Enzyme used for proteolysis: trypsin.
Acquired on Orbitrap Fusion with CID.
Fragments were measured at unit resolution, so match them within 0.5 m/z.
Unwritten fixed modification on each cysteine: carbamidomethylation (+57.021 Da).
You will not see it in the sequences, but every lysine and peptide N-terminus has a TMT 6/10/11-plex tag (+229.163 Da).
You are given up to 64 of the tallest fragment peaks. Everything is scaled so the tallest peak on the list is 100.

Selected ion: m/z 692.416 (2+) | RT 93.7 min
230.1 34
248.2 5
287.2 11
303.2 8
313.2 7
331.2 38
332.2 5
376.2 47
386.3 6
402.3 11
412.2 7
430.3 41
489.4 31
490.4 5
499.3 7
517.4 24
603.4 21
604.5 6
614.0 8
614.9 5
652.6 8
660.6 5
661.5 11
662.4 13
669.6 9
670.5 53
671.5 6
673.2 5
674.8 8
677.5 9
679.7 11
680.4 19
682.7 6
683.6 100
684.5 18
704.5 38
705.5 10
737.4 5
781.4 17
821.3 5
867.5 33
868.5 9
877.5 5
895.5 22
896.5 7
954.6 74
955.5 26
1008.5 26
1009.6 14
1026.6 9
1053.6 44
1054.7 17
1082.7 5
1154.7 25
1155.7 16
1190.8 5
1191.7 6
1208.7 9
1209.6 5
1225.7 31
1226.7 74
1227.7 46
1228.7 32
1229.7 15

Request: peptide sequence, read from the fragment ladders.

Precursor record: m/z 692.416 | charge 2+ | neutral mass 1382.817 Da.

y ladder, read from the C-terminal end, beginning with water plus a proton (19.018):
y1 376.2: +357.2 = K(+229.16)
y2 489.4: +113.2 = L/I
y3 603.4: +114.0 = N
y4 704.5: +101.1 = T
y5 867.5: +163.0 = Y
y6 954.6: +87.1 = S
y7 1053.6: +99.0 = V
What remains between the final y ion and the whole peptide (MH+)? 330.2 = T with the terminal +229.16

b ions, from the N-terminus, starting at a proton (1.007):
b1 331.2: +330.2 = T with the terminal +229.16
b2 430.3: +99.1 = V
b3 517.4: +87.1 = S
b4 680.4: +163.0 = Y
b5 781.4: +101.0 = T
b6 895.5: +114.1 = N
b7 1008.5: +113.0 = L/I
End of the b ladder to MH+ - H2O: 357.3 = K(+229.16)

The spectrum matches TVSYTNLK, whose calculated mass is 1382.818 Da. Caveat: nothing in these steps tells L from I.

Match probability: 99%
Assigned peaks: y1 at 376.2, y2 at 489.4, y3 at 603.4, y4 at 704.5, y5 at 867.5, y6 at 954.6, y7 at 1053.6, b1 at 331.2, b2 at 430.3, b3 at 517.4, b4 at 680.4, b5 at 781.4, b6 at 895.5, b7 at 1008.5, b2-H2O at 412.2, b3-H2O at 499.3, b4-H2O at 662.4, b6-H2O at 877.5, a1 at 303.2, a2 at 402.3, precursor-H2O^2+ at 683.6, y2 13C at 490.4, y3 13C at 604.5, y4 13C at 705.5, y5 13C at 868.5, b6 13C at 896.5, y6 13C at 955.5, b7 13C at 1009.6, y7 13C at 1054.7